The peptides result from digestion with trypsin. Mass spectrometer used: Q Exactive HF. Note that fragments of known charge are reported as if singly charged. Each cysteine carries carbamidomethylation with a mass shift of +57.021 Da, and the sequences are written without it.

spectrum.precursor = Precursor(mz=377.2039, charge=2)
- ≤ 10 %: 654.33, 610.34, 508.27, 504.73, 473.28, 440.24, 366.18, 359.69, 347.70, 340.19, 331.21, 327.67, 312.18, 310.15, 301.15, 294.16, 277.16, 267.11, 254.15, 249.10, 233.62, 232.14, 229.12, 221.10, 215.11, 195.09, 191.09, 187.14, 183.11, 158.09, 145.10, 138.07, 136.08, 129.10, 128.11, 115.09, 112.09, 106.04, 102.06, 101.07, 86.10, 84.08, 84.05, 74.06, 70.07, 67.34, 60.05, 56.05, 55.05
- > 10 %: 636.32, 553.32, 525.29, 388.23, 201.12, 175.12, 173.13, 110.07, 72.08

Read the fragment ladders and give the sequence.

The precursor ion at m/z 377.2039 carries charge 2+, so its neutral mass is 752.393 Da.

y ladder (C-terminus first), start = water + proton (19.018):
y1 175.12: +156.10 = R
y2 232.14: +57.02 = G
y3 331.21: +99.07 = V
y4 388.23: +57.02 = G
y5 525.29: +137.06 = H
y6 654.33: +129.04 = E
Going from the last y ion to the whole peptide (MH+): 99.07 = V

b series read N-terminus first; origin at a proton (1.007):
b2 229.12: +228.11 = a gap, perhaps D + L/I, or E + V, or M + P
b3 366.18: +137.06 = H

The matched peptide is VEHGVGR, calculated mass 752.393 Da.

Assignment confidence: 99%
Ions assigned:
72.08 → Imm-V
84.05 → Imm-E-H2O
102.06 → Imm-E
110.07 → Imm-H
112.09 → Imm-R-NH3
158.09 → y1-NH3
175.12 → y1
195.09 → internal HG
201.12 → a2
215.11 → y2-NH3
229.12 → b2
232.14 → y2
249.10 → internal EH-H2O
267.11 → internal EH
294.16 → internal HGV
327.67 → y6(2+)
331.21 → y3
366.18 → b3
388.23 → y4
508.27 → y5-NH3
525.29 → y5
636.32 → y6-H2O
654.33 → y6